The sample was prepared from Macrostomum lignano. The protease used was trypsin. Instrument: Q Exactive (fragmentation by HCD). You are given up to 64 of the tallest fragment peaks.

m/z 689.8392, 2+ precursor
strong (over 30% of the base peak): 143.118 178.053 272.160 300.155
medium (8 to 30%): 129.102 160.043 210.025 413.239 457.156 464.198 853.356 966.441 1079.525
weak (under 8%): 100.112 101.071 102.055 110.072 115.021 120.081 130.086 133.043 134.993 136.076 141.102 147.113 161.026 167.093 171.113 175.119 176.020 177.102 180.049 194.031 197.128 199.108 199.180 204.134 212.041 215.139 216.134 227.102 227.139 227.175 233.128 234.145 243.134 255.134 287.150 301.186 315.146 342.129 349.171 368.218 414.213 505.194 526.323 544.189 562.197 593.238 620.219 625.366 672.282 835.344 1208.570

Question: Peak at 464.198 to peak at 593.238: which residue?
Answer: The gap amounts to 129.040; the matching residue is glutamate (E) at residue mass 129.043.

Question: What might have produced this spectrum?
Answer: (+57.02)-LEIIYPEDDSK
Certainty: highly likely

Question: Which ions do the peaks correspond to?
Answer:
ion	m/z
E immonium	102.055
y1-H2O	129.102
y1-NH3	130.086
Y immonium	136.076
a1	143.118
y1	147.113
b1	171.113
PE-CO internal	199.108
II-CO internal	199.180
EI-CO internal	215.139
y2-H2O	216.134
PE internal	227.102
II internal	227.175
y2	234.145
EI internal	243.134
a2	272.160
b2	300.155
PED internal	342.129
y3	349.171
b3	413.239
PEDD internal	457.156
y4	464.198
YPED internal	505.194
b4	526.323
PEDDS internal	544.189
y5	593.238
y6-H2O	672.282
y7-H2O	835.344
y7	853.356
y8	966.441
y9	1079.525
y10	1208.570

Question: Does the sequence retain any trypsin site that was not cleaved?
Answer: Missed sites: 0.

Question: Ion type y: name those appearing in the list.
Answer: y1, y2, y3, y4, y5, y7, y8, y9 and y10.